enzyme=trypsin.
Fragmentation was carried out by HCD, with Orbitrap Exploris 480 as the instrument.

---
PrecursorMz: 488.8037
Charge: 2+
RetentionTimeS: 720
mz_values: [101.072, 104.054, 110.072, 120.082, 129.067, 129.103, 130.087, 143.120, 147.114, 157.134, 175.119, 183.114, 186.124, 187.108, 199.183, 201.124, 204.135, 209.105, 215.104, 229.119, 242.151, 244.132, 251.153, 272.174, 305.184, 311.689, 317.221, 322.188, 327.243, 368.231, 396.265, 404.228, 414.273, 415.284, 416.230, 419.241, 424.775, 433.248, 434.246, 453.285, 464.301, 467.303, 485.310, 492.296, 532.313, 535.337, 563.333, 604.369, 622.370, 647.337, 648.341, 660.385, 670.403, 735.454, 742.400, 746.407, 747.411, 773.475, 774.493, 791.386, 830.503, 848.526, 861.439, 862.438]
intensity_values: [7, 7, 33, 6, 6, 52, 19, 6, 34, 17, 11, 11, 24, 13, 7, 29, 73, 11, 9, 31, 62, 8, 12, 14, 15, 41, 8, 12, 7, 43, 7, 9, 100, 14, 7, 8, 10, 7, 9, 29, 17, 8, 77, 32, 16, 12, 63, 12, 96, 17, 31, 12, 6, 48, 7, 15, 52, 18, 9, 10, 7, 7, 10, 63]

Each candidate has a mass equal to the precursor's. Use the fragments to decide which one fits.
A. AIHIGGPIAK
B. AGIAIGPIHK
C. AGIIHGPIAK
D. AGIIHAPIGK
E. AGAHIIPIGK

Option D: AGIIHAPIGK.

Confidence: confident, 99%
Annotated peaks:
101.07,a2
110.07,H immonium
129.07,b2
129.10,y1-H2O
130.09,y1-NH3
147.11,y1
186.12,y2-H2O
187.11,y2-NH3
204.14,y2
209.11,HA internal
242.15,b3
251.15,IH internal
311.69,y6²⁺
317.22,y3
322.19,IHA internal
368.23,y7²⁺
396.27,y4-H2O
414.27,y4
419.24,IHAP internal
424.78,y8²⁺
453.29,y9²⁺
464.30,a5
485.31,y5
492.30,b5
535.34,a6
563.33,b6
622.37,y6
660.39,b7
735.45,y7
773.48,b8
Another precursor seems to contribute: IDVDVQTGK [z=2] - b2 229.12, y3 305.18, y5 532.31, y6 647.34, y7 746.41, y8 861.44